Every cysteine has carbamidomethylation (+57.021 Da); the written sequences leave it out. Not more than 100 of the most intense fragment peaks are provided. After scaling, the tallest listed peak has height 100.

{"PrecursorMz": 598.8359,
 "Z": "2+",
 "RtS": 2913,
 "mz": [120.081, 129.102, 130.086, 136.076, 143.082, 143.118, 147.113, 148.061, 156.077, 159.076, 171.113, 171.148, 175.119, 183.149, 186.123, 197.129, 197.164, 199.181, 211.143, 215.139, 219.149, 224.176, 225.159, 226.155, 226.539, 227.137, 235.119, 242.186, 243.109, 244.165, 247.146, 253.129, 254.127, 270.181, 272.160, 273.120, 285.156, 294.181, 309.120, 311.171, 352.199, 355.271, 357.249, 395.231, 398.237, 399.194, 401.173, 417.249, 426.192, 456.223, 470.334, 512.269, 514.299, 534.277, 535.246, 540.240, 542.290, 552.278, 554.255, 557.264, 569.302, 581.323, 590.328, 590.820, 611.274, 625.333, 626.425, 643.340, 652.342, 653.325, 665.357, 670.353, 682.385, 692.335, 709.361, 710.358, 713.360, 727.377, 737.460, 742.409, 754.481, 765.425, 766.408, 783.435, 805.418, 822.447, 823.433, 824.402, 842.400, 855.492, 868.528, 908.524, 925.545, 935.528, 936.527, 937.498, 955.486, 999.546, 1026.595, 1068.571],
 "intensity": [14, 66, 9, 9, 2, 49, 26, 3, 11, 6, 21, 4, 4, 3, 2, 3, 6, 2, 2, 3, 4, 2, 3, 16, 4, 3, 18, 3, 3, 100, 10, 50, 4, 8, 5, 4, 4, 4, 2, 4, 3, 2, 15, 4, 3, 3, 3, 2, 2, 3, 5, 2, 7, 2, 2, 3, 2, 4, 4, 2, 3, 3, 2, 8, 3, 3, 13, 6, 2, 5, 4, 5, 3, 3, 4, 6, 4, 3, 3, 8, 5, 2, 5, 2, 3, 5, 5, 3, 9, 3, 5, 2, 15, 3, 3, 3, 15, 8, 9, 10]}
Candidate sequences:
1. KLIENGFTFK (99%)
Modifications: none; Explained intensity: 23%; Protein: Glycosyl transferase group 1 (Ferpe_1110, H9UCG9); Protein positions: 215-224; Observed mass: 1195.657 Da; Order taken from the database: N5-G6
Annotated peaks: 120.08: imm(F), 129.10: y1-H2O, 130.09: y1-NH3, 147.11: y1, 224.18: b2-H2O, 225.16: b2-NH3, 242.19: b2, 294.18: y2, 355.27: b3, 395.23: y3, 542.29: y4, 581.32: b5-NH3, 590.33: precursor-NH3 2+, 713.36: y6, 842.40: y7, 955.49: y8, 1068.57: y9
Probable co-eluting peptide: GLTGNQGVIIPK (2+, m/z 598.85): 171.11: b2, 244.17: y2, 272.16: b3, 357.25: y3, 470.33: y4, 626.43: y6, 727.38: b8, 754.48: y7, 868.53: y8, 925.55: y9, 1026.60: y10

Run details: Derived from Fervidobacterium pennivorans DSM 9078. The proteins had been digested by trypsin. Instrument = Orbitrap Exploris 480.